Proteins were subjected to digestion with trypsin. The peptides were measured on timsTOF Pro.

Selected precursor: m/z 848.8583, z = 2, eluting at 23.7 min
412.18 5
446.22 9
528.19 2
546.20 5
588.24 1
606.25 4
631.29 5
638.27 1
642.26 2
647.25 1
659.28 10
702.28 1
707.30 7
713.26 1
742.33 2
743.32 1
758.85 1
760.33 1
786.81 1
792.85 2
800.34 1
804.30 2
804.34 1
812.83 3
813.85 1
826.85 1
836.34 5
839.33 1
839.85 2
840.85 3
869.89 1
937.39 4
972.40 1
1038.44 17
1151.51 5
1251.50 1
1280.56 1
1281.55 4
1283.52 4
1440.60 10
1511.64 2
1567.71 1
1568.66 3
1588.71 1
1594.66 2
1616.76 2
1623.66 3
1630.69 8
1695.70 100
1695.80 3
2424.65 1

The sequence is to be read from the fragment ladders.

The 2+ precursor at m/z 848.8583 corresponds to a neutral mass of 1695.702 Da.

In the y series, reading runs from the C-terminus and begins at water plus a proton (19.018):
y 446.22: +427.20 = residues not identified by this step
y 606.25: +160.03 = C(+57.02)
y 707.30: +101.05 = T
y 836.34: +129.04 = E
y 937.39: +101.05 = T
y 1038.44: +101.05 = T
y 1151.51: +113.07 = L/I
y 1280.56: +129.05 = E
y 1440.60: +160.04 = C(+57.02)
y 1511.64: +71.04 = A
y 1568.66: +57.02 = G
Spacing between the final y ion and MH+: 128.05 = possibly Q, or A + G

b series read N-terminus first; origin at a proton (1.007):
b 546.20: +545.19 = residues not identified by this step
b 659.28: +113.08 = L/I
b 760.33: +101.05 = T
b 1251.50: +491.17 = residues not identified by this step
MH+ less water exceeds the last b ion by 427.20, corresponding to residues not identified by this step

These singly charged ions give only part of the sequence: [gap 128.05]GAC(cam)ELTTETC(cam)[gap 427.20]. L is written for L/I.

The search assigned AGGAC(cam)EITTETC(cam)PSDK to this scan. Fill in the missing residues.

AG weighs 128.059, for the gap of 128.05.
PSDK weighs 427.207, for the gap of 427.20.
The whole peptide comes to 1695.708 Da, against 1695.702 measured.

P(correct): 99%
Ion assignments:
* 446.22 = y4+
* 528.19 = b6-H2O+
* 546.20 = b6+
* 588.24 = y5-H2O+
* 606.25 = y5+
* 631.29 = a7+
* 659.28 = b7+
* 707.30 = y6+
* 742.33 = b8-H2O+
* 760.33 = b8+
* 804.34 = y15-H2O++
* 836.34 = y7+
* 839.85 = precursor-H2O++
* 937.39 = y8+
* 972.40 = b10-H2O+
* 1038.44 = y9+
* 1151.51 = y10+
* 1251.50 = b12+
* 1280.56 = y11+
* 1440.60 = y12+
* 1511.64 = y13+
* 1568.66 = y14+